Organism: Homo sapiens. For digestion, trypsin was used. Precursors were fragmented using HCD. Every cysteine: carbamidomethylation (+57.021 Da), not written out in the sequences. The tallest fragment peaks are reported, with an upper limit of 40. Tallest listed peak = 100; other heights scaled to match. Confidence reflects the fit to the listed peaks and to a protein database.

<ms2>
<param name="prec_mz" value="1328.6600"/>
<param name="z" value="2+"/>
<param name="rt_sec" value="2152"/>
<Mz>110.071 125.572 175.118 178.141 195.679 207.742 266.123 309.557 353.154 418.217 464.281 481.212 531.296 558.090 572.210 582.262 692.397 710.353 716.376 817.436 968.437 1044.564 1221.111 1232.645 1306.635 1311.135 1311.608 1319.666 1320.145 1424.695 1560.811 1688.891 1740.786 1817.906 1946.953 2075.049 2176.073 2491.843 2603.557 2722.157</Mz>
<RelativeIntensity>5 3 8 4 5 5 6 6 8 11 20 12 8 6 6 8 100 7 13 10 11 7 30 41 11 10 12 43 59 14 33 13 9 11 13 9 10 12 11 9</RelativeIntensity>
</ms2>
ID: SQHQTKEEQSQITSQVTGQIGWR - very high, 99%
Modifications: none; Elemental formula: C111H178N36O40; Precursor mass error: +2.0 ppm; Explained intensity: 66%; Order not shown by the fragments: S1-Q2, S10-Q11, T13-S14, G18-Q19, G21-W22
Ions assigned:
| m/z | ion |
|---|---|
| 1320.145 | p-NH3++ |
| 1319.666 | p-H2O++ |
| 1232.645 | y11 |
| 1560.811 | y14 |
| 1221.111 | y21++ |
| 1424.695 | b12 |
| 1688.891 | y15 |
| 716.376 | y6 |
| 1946.953 | y17 |
| 481.212 | b4 |
| 1311.608 | b11 |
| 418.217 | y3 |
| 968.437 | b8 |
| 1817.906 | y16 |
| 817.436 | y7 |
| 2176.073 | y19 |
| 2075.049 | y18 |
| 1740.786 | b15 |
| 531.296 | y4 |
| 582.262 | b5 |
| 353.154 | b3 |
| 175.118 | y1 |
| 1044.564 | y9 |
| 710.353 | b6 |
| 266.123 | QH internal |
| 110.071 | Imm-H |